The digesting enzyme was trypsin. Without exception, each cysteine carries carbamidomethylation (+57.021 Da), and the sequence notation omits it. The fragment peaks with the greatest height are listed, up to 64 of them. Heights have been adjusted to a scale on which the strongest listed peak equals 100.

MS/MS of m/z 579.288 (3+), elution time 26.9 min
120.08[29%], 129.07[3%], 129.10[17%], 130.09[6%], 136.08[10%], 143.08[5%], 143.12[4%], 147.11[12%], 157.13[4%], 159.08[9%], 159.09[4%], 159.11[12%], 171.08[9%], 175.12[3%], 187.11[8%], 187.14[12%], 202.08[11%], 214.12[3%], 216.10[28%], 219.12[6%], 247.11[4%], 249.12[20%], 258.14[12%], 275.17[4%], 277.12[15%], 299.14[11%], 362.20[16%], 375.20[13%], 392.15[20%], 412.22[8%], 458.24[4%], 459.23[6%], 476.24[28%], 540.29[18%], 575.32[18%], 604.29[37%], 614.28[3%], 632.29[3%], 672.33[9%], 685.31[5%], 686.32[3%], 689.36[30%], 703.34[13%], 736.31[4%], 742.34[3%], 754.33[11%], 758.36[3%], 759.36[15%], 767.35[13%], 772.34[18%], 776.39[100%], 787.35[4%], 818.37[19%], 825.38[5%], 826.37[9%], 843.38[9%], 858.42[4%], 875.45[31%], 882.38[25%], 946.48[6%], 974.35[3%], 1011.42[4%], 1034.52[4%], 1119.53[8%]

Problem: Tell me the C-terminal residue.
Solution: The residue is lysine (K).

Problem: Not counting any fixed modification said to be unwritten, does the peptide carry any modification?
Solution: Nope.

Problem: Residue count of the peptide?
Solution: 17 amino acid residues.

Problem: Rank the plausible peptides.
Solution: NTTLSDASAVSNVNSQK [0.99]

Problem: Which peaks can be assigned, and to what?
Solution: y1 +K 147.11, y2 +Q 275.17, y3 +S 362.20, y4 +N 476.24, y5 +V 575.32, y6 +N 689.36, y7 +S 776.39, y8 +V 875.45, b2 +NT 216.10, b6 632.29, y1-H2O 129.10, y1-NH3 130.09, y2-NH3 258.14, y4-H2O 458.24, y4-NH3 459.23, y6-NH3 672.33, y7-NH3 759.36, y8-NH3 858.42, b3-H2O 299.14, b4-H2O 412.22, b6-H2O 614.28, b7-H2O 685.31, b8-H2O 772.34, b9-H2O 843.38, internal-AS 159.08, internal-VS-CO 159.11, internal-VS 187.11, internal-SN 202.08, internal-NV 214.12

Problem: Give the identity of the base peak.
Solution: The ion at m/z 776.39 is y7, corresponding to the last 7 residues (SNVNSQK), charge 1+.